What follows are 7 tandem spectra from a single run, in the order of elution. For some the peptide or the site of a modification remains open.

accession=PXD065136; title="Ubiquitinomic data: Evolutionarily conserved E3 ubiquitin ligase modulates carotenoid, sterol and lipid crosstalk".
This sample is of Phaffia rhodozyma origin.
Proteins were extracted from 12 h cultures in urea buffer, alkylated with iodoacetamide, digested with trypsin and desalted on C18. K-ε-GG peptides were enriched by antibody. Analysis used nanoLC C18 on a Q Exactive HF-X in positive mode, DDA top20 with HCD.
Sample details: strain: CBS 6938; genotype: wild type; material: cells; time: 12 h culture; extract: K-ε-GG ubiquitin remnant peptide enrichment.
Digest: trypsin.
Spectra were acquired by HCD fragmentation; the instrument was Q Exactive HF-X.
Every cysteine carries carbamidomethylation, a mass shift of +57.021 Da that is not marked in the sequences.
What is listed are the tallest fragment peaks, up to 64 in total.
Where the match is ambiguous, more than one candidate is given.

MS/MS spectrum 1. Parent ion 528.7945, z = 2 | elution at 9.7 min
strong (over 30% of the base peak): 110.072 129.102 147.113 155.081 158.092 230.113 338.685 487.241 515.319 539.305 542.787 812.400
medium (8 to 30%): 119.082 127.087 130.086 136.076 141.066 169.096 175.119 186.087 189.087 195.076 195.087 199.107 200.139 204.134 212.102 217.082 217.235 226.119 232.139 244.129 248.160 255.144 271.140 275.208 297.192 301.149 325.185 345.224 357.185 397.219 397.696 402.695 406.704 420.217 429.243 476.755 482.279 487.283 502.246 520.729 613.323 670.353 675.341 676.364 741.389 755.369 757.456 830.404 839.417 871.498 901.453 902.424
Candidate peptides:
1) NANK[GG]PGLTK - 85%
PTMs: a diglycine remnant of ubiquitin on K4 | Residues the ladder does not order: N1-A2, P5-L7
Identified fragments: {"515.319": "y5", "129.102": "y1-H2O", "147.113": "y1", "158.092": "a2", "186.087": "b2", "248.160": "y2", "871.498": "y7", "130.086": "y1-NH3", "757.456": "y6"}

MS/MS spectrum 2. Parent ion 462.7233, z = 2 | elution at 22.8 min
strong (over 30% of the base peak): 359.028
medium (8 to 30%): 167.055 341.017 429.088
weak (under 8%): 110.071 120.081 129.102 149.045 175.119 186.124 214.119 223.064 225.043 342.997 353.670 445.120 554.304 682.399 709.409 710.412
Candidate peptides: unknown

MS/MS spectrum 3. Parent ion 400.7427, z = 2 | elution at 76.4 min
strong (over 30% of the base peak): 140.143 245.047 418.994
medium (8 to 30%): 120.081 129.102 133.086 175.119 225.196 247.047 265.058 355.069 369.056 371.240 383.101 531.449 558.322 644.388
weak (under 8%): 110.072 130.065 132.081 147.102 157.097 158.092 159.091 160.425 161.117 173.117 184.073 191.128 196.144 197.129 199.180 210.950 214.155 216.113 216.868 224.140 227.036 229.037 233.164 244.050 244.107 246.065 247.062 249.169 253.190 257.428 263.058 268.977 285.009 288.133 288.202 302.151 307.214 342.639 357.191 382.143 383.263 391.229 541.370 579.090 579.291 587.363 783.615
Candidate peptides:
1) GVGWILR - 30%
Identified fragments: {"129.102": "a2", "644.388": "y5", "175.119": "y1", "159.091": "imm(W)", "157.097": "b2", "288.202": "y2", "587.363": "y4", "158.092": "y1-NH3"}

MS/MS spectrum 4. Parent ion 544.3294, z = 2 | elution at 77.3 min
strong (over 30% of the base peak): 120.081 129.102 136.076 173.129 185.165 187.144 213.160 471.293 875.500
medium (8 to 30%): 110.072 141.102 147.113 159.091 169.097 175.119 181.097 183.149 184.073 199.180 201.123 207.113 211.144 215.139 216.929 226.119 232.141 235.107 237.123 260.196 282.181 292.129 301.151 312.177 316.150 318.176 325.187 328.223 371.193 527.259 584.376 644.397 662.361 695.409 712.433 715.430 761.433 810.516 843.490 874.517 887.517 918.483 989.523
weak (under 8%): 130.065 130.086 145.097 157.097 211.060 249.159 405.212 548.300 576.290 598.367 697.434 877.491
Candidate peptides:
1) VIYQLPNLK - 98%
PTMs: none | Residues the ladder does not order: V1-I2, P6-N7
Identified fragments: {"185.165": "a2", "136.076": "imm(Y)", "471.293": "y4", "875.500": "y7", "213.160": "b2", "129.102": "y1-H2O", "584.376": "y5", "147.113": "y1", "325.187": "int(LPN)", "712.433": "y6", "695.409": "y6-NH3", "260.196": "y2", "130.086": "y1-NH3", "405.212": "int(IYQ)"}

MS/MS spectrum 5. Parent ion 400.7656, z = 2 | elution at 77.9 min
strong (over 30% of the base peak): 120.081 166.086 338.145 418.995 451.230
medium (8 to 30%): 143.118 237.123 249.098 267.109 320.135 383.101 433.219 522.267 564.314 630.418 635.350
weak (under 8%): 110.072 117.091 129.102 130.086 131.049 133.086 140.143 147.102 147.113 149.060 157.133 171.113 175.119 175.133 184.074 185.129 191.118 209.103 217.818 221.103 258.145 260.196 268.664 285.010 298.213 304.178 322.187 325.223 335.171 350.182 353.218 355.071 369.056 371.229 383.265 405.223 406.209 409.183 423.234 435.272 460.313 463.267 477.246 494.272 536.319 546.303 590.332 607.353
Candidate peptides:
1) GLGLSILK - 40%
2) VAGILTVK - 10%
Another sequence also explains some of the peaks.
Identified fragments, assuming the first: {"143.118": "a2", "630.418": "y6", "171.113": "b2", "260.196": "y2", "460.313": "y4", "147.113": "y1", "129.102": "y1-H2O", "130.086": "y1-NH3"}

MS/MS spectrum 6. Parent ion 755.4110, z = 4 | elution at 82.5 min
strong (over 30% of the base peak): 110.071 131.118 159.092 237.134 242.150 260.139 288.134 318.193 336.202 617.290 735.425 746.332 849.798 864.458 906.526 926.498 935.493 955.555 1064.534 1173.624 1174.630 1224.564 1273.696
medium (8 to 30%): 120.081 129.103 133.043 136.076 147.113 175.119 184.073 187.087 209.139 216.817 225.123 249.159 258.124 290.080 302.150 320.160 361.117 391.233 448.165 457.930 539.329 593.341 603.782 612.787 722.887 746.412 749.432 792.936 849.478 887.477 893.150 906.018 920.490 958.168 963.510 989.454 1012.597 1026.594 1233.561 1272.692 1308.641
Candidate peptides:
1) LQTEGTDNHLVLLDLRPAGLTGSK[GG]VEK - 85%
PTMs: a diglycine remnant of ubiquitin on K24 | Residues the ladder does not order: L1-Q2, T3-E4, G5-L10, L15-E26
Identified fragments: {"735.425": "y13^2", "926.498": "y25^3", "242.150": "b2", "955.555": "y17^2", "906.526": "y16^2+i", "110.071": "imm(H)", "849.798": "y23^3", "225.123": "b2-NH3", "906.018": "y16^2", "129.103": "y1-H2O", "147.113": "y1", "849.478": "y15^2", "958.168": "b26^3", "792.936": "y14^2"}

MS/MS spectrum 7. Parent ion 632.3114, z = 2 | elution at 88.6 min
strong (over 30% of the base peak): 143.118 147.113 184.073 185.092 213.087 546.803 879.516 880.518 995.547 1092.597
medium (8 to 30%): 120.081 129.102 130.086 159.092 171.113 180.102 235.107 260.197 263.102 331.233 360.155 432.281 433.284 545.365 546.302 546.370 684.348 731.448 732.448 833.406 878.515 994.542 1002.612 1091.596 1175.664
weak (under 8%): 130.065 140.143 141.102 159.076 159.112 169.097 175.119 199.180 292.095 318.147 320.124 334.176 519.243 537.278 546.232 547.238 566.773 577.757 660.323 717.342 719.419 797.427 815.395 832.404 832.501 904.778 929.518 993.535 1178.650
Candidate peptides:
1) FDGFLFGFGTR - 90%
PTMs: none | Residues the ladder does not order: F1-D2, G7-T10
Identified fragments: {"120.081": "imm(F)", "684.348": "y6", "235.107": "a2", "263.102": "b2", "797.427": "y7", "175.119": "y1", "320.124": "b3", "537.278": "y5"}